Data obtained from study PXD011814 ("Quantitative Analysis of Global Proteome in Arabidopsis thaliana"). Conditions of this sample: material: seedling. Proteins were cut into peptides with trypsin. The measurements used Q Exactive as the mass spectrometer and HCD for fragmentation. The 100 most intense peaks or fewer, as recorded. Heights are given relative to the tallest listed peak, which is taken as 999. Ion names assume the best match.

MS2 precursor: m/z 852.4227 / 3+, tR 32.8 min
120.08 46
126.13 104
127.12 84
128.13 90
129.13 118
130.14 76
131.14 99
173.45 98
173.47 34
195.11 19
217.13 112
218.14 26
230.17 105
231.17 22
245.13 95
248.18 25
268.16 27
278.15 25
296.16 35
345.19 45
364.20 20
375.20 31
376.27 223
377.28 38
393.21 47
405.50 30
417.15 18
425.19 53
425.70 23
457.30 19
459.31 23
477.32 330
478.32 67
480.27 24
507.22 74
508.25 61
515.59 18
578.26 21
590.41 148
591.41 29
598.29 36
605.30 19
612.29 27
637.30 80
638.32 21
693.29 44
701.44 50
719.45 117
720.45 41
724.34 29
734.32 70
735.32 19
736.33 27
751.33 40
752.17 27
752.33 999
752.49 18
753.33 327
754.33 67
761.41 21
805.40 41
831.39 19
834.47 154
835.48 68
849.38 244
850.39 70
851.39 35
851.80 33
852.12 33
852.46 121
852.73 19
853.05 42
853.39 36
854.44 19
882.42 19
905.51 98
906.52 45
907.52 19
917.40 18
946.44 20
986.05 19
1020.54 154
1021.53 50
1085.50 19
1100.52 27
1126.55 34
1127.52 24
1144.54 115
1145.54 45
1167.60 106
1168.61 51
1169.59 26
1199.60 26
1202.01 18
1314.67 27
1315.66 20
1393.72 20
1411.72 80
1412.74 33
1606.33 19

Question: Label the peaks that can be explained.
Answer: {"376.27": "y1 +K(tmt)", "477.32": "y2 +T", "590.41": "y3 +L", "719.45": "y4 +E", "834.47": "y5 +D", "905.51": "y6 +A", "1020.54": "y7 +D", "1167.60": "y8 +F", "1314.67": "y9 +F", "1411.72": "y10 +P", "345.19": "b1 +(tmt)-D", "508.25": "b2 +Y", "637.30": "b3 +E", "752.33": "b4 +D", "849.38": "b5 +P", "946.44": "b6 +P", "1144.54": "b8 +PT", "459.31": "y2-H2O", "701.44": "y4-H2O", "1393.72": "y10-H2O", "734.32": "b4-H2O", "480.27": "a2", "724.34": "a4", "195.11": "internal-PP", "217.13": "internal-PF-CO", "245.13": "internal-PF", "278.15": "internal-PPT-H2O", "296.16": "internal-PPT", "393.21": "internal-PPPT", "507.22": "internal-PFFD", "578.26": "internal-PFFDA", "693.29": "internal-PFFDAD", "120.08": "F immonium", "230.17": "cleaved tag", "126.13": "reporter ion", "127.12": "reporter ion", "128.13": "reporter ion", "129.13": "reporter ion", "130.14": "reporter ion", "131.14": "reporter ion", "218.14": "internal-PF-CO 13C", "231.17": "cleaved tag 13C", "377.28": "y1 13C", "478.32": "y2 13C", "591.41": "y3 13C", "720.45": "y4 13C", "735.32": "b4-H2O 13C", "753.33": "b4 13C", "754.33": "b4 13C2", "835.48": "y5 13C", "850.39": "b5 13C", "851.39": "b5 13C2", "906.52": "y6 13C", "907.52": "y6 13C2", "1021.53": "y7 13C", "1145.54": "b8 13C", "1168.61": "y8 13C", "1315.66": "y9 13C"}

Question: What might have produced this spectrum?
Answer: (tmt)-DYEDPPPTPFFDADELTK(tmt), probability 99%

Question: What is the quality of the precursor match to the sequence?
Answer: Since the calculated m/z is 852.4246, the error works out to -2.3 ppm.

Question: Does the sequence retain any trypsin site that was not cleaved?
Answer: None present.

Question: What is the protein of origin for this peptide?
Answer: Aquaporin PIP2-2 (PIP2-2, P43287), residues 15 to 32; number of other genes with the same peptide: 2.